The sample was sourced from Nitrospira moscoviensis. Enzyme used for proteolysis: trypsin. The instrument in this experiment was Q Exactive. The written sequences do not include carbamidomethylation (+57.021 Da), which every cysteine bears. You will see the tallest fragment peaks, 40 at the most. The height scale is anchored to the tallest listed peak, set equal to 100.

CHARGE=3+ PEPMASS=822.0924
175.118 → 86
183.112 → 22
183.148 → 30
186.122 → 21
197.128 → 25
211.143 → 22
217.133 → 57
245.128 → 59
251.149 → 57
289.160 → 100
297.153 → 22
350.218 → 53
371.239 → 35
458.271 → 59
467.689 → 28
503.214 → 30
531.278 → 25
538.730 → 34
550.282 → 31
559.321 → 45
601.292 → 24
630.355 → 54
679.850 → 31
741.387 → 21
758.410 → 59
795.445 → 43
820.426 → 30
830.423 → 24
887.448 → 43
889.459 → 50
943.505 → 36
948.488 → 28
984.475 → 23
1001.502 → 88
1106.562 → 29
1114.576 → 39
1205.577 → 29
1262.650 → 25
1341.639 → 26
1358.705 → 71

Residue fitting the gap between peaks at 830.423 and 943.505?
Observed 113.082, residue mass 113.084, matched to leucine or isoleucine (L/I).

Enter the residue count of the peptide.
Its length is 22 residues.

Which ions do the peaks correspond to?
175.118 y1, 371.239 y3, 186.122 y3++, 458.271 y4, 559.321 y5, 630.355 y6, 758.410 y7, 887.448 y8, 1001.502 y9, 1114.576 y10, 1358.705 y12, 679.850 y12++, 531.278 b5, 830.423 b8, 943.505 b9, 1106.562 b10, 741.387 y7-NH3, 984.475 y9-NH3, 197.128 int(PV), 217.133 int(PF-CO), 245.128 int(PF), 601.292 int(PFLNE)

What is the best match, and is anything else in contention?
SSKEVLEGLYPFLNEQATSPVR
Est. probability: 99%

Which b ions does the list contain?
b5, b8, b9 and b10.

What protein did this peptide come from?
Phosphoheptose isomerase (gmhA, A0A088ND31), residues 2 to 23.

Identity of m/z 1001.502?
Ion y9 is the peak at m/z 1001.502: the last 9 residues (NEQATSPVR), charge 1+.